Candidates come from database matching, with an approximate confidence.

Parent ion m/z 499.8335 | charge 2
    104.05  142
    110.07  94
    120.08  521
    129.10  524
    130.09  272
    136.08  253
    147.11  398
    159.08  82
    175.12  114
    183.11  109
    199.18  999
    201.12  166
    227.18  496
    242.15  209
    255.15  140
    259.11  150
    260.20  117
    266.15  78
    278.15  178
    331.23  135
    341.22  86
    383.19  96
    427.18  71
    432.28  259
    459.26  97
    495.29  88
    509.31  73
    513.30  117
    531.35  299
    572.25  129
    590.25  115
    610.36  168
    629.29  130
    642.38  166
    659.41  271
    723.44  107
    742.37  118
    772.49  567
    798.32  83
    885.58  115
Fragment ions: 129.10 (y1-H2O+); 130.09 (y1-NH3+); 147.11 (y1+); 183.11 (VT-H2O internal); 199.18 (a2+); 201.12 (VT internal); 227.18 (b2+); 242.15 (LQ internal); 260.20 (y2+); 331.23 (y3+); 341.22 (LQV internal); 432.28 (y4+); 531.35 (y5+); 642.38 (y6-NH3+); 659.41 (y6+); 772.49 (y7+); 885.58 (y8+)
Candidate: LLLQVTALK [0.99]
PTMs: none
Calculated mass: 997.6536 Da
Bonds covered: 8 of 8
Precursor neutral mass: 997.652 Da
Order taken from the database: none

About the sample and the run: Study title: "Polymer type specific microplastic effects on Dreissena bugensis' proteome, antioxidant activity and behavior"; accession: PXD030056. The origin of the sample is Dreissena rostriformis bugensis. Recorded for this sample: material: digestive gland. For digestion, trypsin was used. Acquired on Q Exactive HF-X.